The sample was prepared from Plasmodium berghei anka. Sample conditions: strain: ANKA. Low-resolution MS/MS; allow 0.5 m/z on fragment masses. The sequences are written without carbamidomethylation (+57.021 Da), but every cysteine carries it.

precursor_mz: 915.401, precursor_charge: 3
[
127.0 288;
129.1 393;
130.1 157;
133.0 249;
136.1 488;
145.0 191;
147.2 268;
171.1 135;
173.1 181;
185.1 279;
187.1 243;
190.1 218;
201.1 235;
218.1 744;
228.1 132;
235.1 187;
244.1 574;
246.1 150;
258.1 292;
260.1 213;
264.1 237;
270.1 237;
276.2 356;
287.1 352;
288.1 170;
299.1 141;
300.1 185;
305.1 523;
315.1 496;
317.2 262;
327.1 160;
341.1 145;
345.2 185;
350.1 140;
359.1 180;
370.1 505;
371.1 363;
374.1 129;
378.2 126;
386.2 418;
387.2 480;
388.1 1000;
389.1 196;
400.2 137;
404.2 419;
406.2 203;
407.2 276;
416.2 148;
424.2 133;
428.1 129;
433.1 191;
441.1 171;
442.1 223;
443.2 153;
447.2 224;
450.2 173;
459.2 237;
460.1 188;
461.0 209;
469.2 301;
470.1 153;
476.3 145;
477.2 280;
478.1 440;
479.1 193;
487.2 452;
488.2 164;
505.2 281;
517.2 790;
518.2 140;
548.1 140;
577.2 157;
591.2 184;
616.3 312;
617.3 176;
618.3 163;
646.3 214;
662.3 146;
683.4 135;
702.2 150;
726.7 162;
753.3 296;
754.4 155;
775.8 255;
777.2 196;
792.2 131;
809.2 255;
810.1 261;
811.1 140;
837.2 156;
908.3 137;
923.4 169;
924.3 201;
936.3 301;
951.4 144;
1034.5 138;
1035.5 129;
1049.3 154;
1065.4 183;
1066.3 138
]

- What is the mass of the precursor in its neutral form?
  Take the m/z, subtract 1.00728, multiply what remains by 3, and you get 2743.181 Da.

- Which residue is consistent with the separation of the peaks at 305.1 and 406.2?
  Subtraction gives 101.1, which matches the residue mass of threonine (T) (101.0).

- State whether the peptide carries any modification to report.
  Yes. To be listed: phosphorylation on S17.

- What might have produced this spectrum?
  CGSTVIADQYVSGQDNS(ph)EHVIQEK
Assignment confidence: 95%

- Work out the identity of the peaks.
  y1-H2O	129.1
a1	133.0
immonium Y	136.1
y1	147.2
b2	218.1
y2-H2O	258.1
y2	276.2
b3-H2O	287.1
b3	305.1
y3-NH3	387.2
b4-H2O	388.1
b4-H2O 13C	389.1
y3	404.2
b4	406.2
b5-H2O	487.2
b5-H2O 13C	488.2
b5	505.2
y4	517.2
y4 13C	518.2
y5	616.3
y13^2+	775.8
y8-H3PO4	951.4

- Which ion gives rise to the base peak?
  The signal at m/z 388.1 is annotated b4-H2O: the first 4 residues (CGST), charge 1+ after loss of water.

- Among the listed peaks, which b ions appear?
  b2, b3, b4 and b5.

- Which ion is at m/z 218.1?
  m/z: 218.1 | Ion: b2 | Description: the first 2 residues (CG), charge 1+

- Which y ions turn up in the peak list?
  y1, y2, y3, y4, y5 and y13.